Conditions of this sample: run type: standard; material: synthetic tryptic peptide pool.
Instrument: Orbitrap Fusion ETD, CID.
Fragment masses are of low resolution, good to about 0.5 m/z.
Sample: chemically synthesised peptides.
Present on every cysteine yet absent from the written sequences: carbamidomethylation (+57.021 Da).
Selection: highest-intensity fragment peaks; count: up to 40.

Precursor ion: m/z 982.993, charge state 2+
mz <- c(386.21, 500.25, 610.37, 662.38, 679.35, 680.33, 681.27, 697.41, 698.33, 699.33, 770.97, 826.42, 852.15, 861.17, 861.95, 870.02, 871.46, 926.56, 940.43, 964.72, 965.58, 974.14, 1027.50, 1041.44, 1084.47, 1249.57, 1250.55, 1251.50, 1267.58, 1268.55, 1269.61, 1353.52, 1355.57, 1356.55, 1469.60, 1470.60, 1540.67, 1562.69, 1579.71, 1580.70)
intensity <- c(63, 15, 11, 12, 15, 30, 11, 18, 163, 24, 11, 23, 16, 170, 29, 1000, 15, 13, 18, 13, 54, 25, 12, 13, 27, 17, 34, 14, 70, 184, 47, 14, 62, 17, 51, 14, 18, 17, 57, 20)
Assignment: LLPTANSPSGSNQPTNPNR
Est. probability: 0.99
Formula: C81H133N27O30; Backbone bonds with an ion: 10 of 18; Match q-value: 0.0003; Observed mass: 1963.971 Da
Ion assignments: 386.21: y3, 500.25: y4, 610.37: b6, 679.35: b7-H2O, 698.33: y6, 699.33: y6 isotope, 826.42: y7, 861.17: y17-H2O++, 870.02: y17++, 940.43: y8, 974.14: parent-H2O++, 1084.47: y10, 1249.57: b13-H2O, 1267.58: b13, 1268.55: y12, 1269.61: y12 isotope, 1355.57: y13, 1356.55: y13 isotope, 1469.60: y14, 1470.60: y14 isotope, 1579.71: b16, 1580.70: b16 isotope